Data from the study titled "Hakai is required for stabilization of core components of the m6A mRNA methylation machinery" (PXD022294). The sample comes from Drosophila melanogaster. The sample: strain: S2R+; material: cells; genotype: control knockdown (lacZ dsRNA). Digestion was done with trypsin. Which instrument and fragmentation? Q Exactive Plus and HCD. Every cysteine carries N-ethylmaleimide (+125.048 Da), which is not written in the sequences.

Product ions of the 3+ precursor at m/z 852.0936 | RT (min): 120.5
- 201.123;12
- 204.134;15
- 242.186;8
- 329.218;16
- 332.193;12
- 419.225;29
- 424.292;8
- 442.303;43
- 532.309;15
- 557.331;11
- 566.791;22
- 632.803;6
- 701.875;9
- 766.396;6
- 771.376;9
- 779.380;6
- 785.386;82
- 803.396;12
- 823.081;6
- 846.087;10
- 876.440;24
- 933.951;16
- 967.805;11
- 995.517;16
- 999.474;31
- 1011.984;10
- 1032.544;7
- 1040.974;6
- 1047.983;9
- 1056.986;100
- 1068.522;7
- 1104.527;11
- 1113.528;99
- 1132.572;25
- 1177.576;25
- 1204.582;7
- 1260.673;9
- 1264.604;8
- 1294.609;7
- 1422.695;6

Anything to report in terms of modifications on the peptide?
No, nothing to report.

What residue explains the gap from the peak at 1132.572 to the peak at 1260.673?
With a residue mass of 128.095, lysine (K) matches the gap of 128.101.

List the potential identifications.
#1 SLKIDMDGYEAAKHNSYVLSQGK (99%)

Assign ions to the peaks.
y19++ at 1056.986, y20++ at 1113.528, b7-H2O+ at 785.386, b4+ at 442.303, y18++ at 999.474, y4+ at 419.225, y21++ at 1177.576, y10+ at 1132.572, y16++ at 876.440, y10++ at 566.791, y17++ at 933.951, b3+ at 329.218, y9+ at 995.517, y2+ at 204.134, y5+ at 532.309, b2+ at 201.123, y3+ at 332.193, b7+ at 803.396, b5+ at 557.331, y20-H2O++ at 1104.527, parent-H2O+++ at 846.087, b18++ at 1011.984, y11+ at 1260.673, y13++ at 701.875, b14-H2O++ at 771.376, y19-H2O++ at 1047.983, b4-H2O+ at 424.292, internal LK at 242.186, b22++ at 1204.582, b19++ at 1068.522, b12+ at 1294.609, y22+++ at 823.081, b13+ at 1422.695, y14++ at 766.396